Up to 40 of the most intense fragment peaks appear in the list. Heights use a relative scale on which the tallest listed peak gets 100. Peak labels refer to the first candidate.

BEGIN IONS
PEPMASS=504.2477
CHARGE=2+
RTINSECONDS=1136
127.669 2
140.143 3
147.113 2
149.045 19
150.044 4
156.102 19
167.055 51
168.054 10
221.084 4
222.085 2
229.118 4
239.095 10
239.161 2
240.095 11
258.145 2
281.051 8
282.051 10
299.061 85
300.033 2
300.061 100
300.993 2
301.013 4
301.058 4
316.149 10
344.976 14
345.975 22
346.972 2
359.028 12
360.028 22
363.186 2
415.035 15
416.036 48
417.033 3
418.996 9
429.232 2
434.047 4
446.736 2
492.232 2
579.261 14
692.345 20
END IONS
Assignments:
y1 147.113
y2-H2O 258.145
b2 316.149
y3 363.186
b3 429.232
y7(2+) 446.736
y4 492.232
y5 579.261
y6 692.345
Peptide: DK[Lactyl]ISESEK
Confidence in the match: low

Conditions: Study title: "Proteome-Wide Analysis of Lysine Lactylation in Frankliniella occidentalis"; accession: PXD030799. Species sampled: Frankliniella sp. BIOUG14947-G11. Sample conditions: material: whole insect; extract: anti-lactyllysine immunoaffinity enrichment. Protein cleavage by trypsin. Fragmentation was carried out by HCD, with Q Exactive HF as the instrument.